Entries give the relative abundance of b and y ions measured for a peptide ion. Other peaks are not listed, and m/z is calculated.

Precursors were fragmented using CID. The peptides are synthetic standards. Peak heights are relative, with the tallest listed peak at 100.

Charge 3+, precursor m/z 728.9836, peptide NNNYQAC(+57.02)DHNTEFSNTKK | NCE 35
229.0931 7 b2
343.1360 5 b3
362.7030 2 y6++
427.2243 2 y7++
477.7482 3 y8++
490.2984 3 y4
506.1994 10 b4
534.7697 1 y9++
577.3304 4 y5
603.2991 11 y10++
616.2309 2 b10++
634.2579 2 b5
660.8126 5 y11++
666.7548 1 b11++
705.2951 4 b6
740.8279 18 y12++
776.3464 64 y13++
840.3757 49 y14++
848.3262 2 b14++
853.4414 4 y7
905.3477 2 b15++
921.9074 97 y15++
954.4891 3 y8
955.8716 2 b16++
978.9289 100 y16++
980.3527 32 b8
1019.9190 3 b17++
1035.9503 4 y17++
1068.5320 2 y9
1205.5909 3 y10

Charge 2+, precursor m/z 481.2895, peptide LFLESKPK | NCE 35
147.1128 7 y1
244.1656 9 y2
261.1598 42 b2
294.6712 10 y5++
351.2133 12 y6++
359.7103 1 b6++
372.2605 4 y3
374.2438 11 b3
408.2367 3 b7++
424.7475 59 y7++
459.2926 48 y4
503.2864 6 b4
588.3351 36 y5
590.3184 2 b5
701.4192 100 y6
718.4134 9 b6
815.4662 14 b7
848.4876 14 y7

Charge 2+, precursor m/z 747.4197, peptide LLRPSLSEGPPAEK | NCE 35
227.1754 1 b2
276.1554 6 y2
347.1925 3 y3
383.2765 33 b3
384.2423 6 b7++
444.2453 15 y4
477.2744 4 b9++
480.3293 1 b4
507.7588 2 y10++
525.8007 8 b10++
541.2980 34 y5
556.2852 2 y11++
567.3613 6 b5
574.3271 11 b11++
598.3195 69 y6
609.8457 6 b12++
634.3357 16 y12++
674.3670 14 b13++
680.4454 22 b6
690.8777 10 y13++
727.3621 12 y7
767.4774 12 b7
814.3941 13 y8
896.5200 100 b8
927.4782 5 y9
953.5414 72 b9
1014.5102 2 y10
1050.5942 18 b10
1111.5630 60 y11
1218.6841 28 b12
1267.6641 3 y12
1347.7267 43 b13

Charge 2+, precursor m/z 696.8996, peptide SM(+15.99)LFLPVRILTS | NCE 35
207.0975 2 y2
235.0747 4 b2
320.1816 2 y3
344.7213 2 y6++
348.1588 8 b3
393.2476 3 y7++
433.2657 2 y4
449.7896 2 y8++
480.7704 3 b8++
495.2272 12 b4
523.3239 5 y9++
537.3124 27 b9++
579.8659 43 y10++
589.3668 17 y5
593.8545 40 b10++
608.3112 43 b5
644.3783 100 b11++
653.3836 11 y11++
688.4352 27 y6
785.4880 73 y7
804.4324 8 b7
898.5720 24 y8
960.5335 5 b8
1045.6405 12 y9
1073.6176 12 b9
1158.7245 7 y10
1186.7017 27 b10

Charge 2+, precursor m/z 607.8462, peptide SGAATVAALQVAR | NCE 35
175.1190 4 y1
216.0979 2 b3
246.1561 15 y2
287.1350 5 b4
345.2245 24 y3
388.1827 8 b5
473.2831 49 y4
487.2511 28 b6
500.3009 3 y10++
535.8195 2 y11++
558.2882 25 b7
564.3302 2 y12++
586.3671 85 y5
629.3253 14 b8
657.4042 45 y6
728.4413 100 y7
742.4094 25 b9
827.5098 31 y8
870.4680 18 b10
928.5574 21 y9
969.5364 24 b11
999.5945 4 y10
1040.5735 21 b12

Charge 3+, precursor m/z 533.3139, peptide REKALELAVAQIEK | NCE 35
243.1452 7 b4++
276.1554 4 y2
286.1510 14 b2
299.6872 6 b5++
344.2054 3 y6++
364.2085 11 b6++
379.7240 3 y7++
389.2395 8 y3
414.2459 14 b3
420.7505 52 b7++
436.2660 5 y8++
456.2691 32 b8++
485.2831 15 b4
500.7873 9 y9++
505.8033 39 b9++
517.2980 17 y4
541.3218 5 b10++
557.3293 3 y10++
588.3351 73 y5
592.8479 3 y11++
598.3671 22 b5
605.3511 15 b11++
656.8954 5 y12++
661.8932 9 b12++
687.4036 100 y6
721.4167 5 y13++
726.4145 24 b13++
727.4097 27 b6
758.4407 81 y7
840.4938 6 b7
871.5247 24 y8
911.5309 5 b8
1000.5673 4 y9
1010.5993 2 b9